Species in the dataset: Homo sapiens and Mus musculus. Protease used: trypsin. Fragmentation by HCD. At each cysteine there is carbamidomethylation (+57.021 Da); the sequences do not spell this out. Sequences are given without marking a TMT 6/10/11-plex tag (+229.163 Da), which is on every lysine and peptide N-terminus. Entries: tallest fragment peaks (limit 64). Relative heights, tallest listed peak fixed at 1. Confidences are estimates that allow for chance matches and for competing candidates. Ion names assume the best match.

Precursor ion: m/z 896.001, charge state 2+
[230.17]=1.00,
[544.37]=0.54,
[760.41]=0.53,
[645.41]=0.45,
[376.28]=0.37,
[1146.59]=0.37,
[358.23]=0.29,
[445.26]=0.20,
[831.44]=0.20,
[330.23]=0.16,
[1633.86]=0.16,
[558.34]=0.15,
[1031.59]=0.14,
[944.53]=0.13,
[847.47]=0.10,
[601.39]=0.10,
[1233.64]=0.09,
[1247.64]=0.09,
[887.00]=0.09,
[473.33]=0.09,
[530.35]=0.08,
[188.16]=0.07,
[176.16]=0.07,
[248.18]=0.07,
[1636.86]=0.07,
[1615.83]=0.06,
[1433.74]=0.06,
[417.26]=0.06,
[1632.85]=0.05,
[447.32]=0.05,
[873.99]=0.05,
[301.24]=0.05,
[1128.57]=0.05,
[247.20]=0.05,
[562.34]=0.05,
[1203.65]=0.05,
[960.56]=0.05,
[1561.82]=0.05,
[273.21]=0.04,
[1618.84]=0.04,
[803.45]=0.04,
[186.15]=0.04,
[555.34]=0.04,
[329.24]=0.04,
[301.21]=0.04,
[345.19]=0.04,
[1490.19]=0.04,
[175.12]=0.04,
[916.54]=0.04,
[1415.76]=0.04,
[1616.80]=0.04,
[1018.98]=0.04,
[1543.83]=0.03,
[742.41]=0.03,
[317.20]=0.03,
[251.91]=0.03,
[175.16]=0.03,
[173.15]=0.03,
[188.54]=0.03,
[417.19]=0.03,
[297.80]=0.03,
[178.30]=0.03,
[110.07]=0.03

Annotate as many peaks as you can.
376.28,y1+ +K
447.32,y2+ +A
544.37,y3+ +P
645.41,y4+ +T
847.47,y6+ +SD
960.56,y7+ +L
1031.59,y8+ +A
1233.64,y10+ +SD
1433.74,y12+ +SL
358.23,b1+ +Q
445.26,b2+ +S
558.34,b3+ +L
760.41,b5+ +SD
831.44,b6+ +A
944.53,b7+ +L
1146.59,b9+ +SD
1247.64,b10+ +T
1415.76,y12-H2O+
1128.57,b9-H2O+
330.23,a1+
417.26,a2+
530.35,a3+
803.45,a6+
887.00,prec-H2O++
230.17,tag ion

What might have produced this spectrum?
QSLSDALSDTPAK (confidence 99%)

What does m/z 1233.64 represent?
The peak at m/z 1233.64 is assigned to y10+, which represents the last 10 residues (SDALSDTPAK), charge 1+.

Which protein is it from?
Spermatogenesis-defective protein 39 homolog (VIPAS39, Q9H9C1, Homo sapiens), residues 123 to 135 (not unique: other genes encoding it, 1).